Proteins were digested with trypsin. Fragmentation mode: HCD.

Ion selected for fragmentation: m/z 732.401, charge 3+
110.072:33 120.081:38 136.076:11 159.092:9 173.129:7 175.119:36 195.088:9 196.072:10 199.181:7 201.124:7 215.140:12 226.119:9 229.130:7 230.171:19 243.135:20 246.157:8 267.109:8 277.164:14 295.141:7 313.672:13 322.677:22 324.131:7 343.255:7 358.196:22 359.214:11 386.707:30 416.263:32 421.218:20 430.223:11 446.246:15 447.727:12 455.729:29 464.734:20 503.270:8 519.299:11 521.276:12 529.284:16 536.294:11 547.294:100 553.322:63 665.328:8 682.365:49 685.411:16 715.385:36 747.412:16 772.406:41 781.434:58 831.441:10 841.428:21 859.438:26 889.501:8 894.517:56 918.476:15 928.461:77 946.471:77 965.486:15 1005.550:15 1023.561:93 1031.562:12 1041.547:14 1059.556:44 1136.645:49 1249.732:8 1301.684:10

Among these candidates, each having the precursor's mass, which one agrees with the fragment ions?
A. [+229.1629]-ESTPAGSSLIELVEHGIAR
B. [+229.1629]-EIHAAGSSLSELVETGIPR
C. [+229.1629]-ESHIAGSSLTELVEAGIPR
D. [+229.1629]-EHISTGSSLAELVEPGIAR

Choice A, [+229.1629]-ESTPAGSSLIELVEHGIAR. Per candidate, the matched b and y ions number 20 for A, 2 for B, 3 for C and 4 for D.

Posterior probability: 99%
Assignments:
175.119,y1
246.157,y2
416.263,y4
553.322,y5
277.164,y5^2+
682.365,y6
781.434,y7
894.517,y8
1023.561,y9
1136.645,y10
1249.732,y11
359.214,b1
446.246,b2
547.294,b3
715.385,b5
772.406,b6
859.438,b7
946.471,b8
1059.556,b9
1301.684,b11
229.130,y2-NH3
536.294,y5-NH3
1005.550,y9-H2O
529.284,b3-H2O
841.428,b7-H2O
928.461,b8-H2O
1041.547,b9-H2O
519.299,a3
831.441,a7
918.476,a8
1031.562,a9
173.129,int SL-CO
195.088,int HG
201.124,int SL
215.140,int IE-CO
226.119,int PAG
243.135,int IE
267.109,int EH
324.131,int EHG
110.072,immonium H
230.171,intact tag